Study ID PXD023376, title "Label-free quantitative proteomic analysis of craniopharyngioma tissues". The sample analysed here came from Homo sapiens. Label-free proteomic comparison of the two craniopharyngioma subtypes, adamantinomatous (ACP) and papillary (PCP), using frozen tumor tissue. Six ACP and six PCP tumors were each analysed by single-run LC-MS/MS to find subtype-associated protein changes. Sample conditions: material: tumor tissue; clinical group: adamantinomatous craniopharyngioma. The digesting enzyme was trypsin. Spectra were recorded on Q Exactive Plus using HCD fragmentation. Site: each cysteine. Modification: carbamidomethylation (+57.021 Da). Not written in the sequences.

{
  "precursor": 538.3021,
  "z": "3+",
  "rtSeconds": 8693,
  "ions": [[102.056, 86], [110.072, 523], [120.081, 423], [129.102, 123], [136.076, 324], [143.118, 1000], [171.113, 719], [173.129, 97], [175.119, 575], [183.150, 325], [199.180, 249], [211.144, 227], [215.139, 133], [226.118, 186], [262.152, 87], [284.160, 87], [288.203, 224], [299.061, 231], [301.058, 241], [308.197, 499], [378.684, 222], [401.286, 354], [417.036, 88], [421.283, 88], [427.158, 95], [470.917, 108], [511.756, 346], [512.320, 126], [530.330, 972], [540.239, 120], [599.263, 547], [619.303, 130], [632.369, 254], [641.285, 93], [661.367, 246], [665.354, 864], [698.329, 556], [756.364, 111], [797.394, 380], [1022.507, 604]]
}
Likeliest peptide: AVLPPLPQVVCTYR
ID confidence: 99%
Other candidates: none
Calculated monoisotopic mass: 1611.8807 Da
Bonds covered: 7 of 13
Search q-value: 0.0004
Protein: Lutropin subunit beta (LHB, P01229)
Protein's organism: Homo sapiens
Peptide ends: one end was not made by the enzyme
Order taken from the database: A1-V2, P4-L6, P7-Q8, C11-Y13
Interpreted peaks: Y immonium at 136.076, a2 at 143.118, b2 at 171.113, y1 at 175.119, int. LP-CO at 183.150, int. LP at 211.144, int. PQ at 226.118, int. LPP at 308.197, int. LPPL at 421.283, y8²⁺ at 511.756, y4 at 599.263, y11²⁺ at 665.354, y5 at 698.329, y6 at 797.394, y8 at 1022.507